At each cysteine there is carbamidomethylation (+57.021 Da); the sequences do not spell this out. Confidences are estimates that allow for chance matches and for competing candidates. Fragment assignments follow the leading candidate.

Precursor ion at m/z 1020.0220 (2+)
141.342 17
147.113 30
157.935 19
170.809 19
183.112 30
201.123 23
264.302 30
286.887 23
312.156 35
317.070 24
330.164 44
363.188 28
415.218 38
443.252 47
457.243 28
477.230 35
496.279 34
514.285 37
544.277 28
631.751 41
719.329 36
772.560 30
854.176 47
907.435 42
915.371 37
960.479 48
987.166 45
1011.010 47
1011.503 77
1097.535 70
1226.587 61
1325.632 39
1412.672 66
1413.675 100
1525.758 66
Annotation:
147.11 → y1
183.11 → b2-H2O
201.12 → b2
312.16 → b3-H2O
330.16 → b3
363.19 → y3
415.22 → internal-TELA
443.25 → b4
477.23 → y4
496.28 → b5-H2O
514.29 → b5
719.33 → y6
960.48 → y8
1011.01 → parent-H2O 2+
1011.50 → parent-NH3 2+
1097.54 → y9
1226.59 → y10
1325.63 → y11
1412.67 → y12
1413.68 → y12 isotope
1525.76 → y13
Peptide: VTELALSVEHLQNQNSEK
Confidence: 0.99
Mods: none
Theoretical neutral mass: 2038.0331 Da
Mass error: -1.8 ppm
Bonds covered: 13 of 17
Protein match: Rootletin (Crocc, Q8CJ40)
Residues: 401-418
Precursor neutral mass: 2038.029 Da

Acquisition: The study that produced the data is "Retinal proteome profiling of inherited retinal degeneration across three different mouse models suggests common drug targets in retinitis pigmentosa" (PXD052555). The sample under study is from Mus musculus. Digestion of the proteins employed trypsin. Spectra were recorded on Q Exactive using HCD fragmentation.